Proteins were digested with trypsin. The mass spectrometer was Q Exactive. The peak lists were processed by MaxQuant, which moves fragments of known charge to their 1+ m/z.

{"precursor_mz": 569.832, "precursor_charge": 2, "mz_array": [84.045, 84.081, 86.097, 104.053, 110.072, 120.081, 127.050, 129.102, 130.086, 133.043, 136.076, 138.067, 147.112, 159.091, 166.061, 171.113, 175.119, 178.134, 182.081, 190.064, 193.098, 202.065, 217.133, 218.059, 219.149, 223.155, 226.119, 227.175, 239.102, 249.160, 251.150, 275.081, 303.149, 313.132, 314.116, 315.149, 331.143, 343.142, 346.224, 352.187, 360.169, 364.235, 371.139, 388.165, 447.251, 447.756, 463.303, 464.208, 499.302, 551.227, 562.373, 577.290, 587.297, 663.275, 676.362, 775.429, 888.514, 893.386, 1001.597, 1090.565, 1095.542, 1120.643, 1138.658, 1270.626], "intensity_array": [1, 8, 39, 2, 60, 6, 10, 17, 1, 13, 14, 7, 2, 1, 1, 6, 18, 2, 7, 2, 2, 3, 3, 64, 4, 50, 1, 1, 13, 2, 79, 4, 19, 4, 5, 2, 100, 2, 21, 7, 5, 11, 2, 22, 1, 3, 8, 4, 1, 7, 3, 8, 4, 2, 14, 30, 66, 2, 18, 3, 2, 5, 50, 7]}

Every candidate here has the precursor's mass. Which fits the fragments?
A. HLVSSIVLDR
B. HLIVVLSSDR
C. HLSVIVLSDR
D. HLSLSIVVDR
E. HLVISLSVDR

It's B: HLIVVLSSDR. Matching the b and y ions to the spectrum gives 4 for A, 11 for B, 4 for C, 4 for D and 6 for E.

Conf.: 99%
Annotated peaks: 251.150 is b2, 888.514 is y8, 110.072 is immonium H, 223.155 is a2, 1138.658 is precursor, 86.097 is immonium L/I, 775.429 is y7, 346.224 is b3-H2O, 175.119 is y1, 1001.597 is y9, 676.362 is y6, 364.235 is b3, 463.303 is b4, 577.290 is y5, 464.208 is y4, 562.373 is b5, 227.175 is internal-LI